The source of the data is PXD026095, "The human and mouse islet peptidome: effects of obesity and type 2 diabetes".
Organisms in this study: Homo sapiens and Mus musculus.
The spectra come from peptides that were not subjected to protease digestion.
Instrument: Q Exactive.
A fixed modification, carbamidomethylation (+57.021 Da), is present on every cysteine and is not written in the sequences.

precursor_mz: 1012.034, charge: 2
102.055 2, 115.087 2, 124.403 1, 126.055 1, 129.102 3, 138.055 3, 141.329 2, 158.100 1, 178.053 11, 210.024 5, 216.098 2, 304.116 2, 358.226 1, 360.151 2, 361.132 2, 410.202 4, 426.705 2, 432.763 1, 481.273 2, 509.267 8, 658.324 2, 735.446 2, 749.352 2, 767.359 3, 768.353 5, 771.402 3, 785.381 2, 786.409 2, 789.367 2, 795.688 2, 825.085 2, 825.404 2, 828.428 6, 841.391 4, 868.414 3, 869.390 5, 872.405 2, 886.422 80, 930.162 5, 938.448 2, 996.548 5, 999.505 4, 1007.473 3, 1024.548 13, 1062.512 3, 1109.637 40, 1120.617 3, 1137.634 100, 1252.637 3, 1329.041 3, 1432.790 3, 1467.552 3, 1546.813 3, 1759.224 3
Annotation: [(789.367, "y8"), (886.422, "y9"), (999.505, "y10"), (1252.637, "y13"), (658.324, "b6"), (771.402, "b7"), (828.428, "b8"), (1024.548, "b10"), (1137.634, "b11"), (1432.790, "b14"), (1546.813, "b15"), (102.055, "y1-H2O"), (216.098, "y2-H2O"), (304.116, "y3-NH3"), (360.151, "y4-H2O"), (361.132, "y4-NH3"), (868.414, "y9-H2O"), (869.390, "y9-NH3"), (1120.617, "b11-NH3"), (996.548, "a10"), (1109.637, "a11"), (410.202, "int. PPTN"), (509.267, "int. PPTNV")]
Interpretation: VRSSNNLGPVLPPTNVGSNT [very likely, 90%]
Calculated mass: 2022.0494 Da
Share of listed intensity explained: 78%
From protein: Islet amyloid polypeptide (Iapp, P12968)
Species: Mus musculus
Order not fixed by the main ion series: V1-N6, P9-V10, P13-T14, V16-T20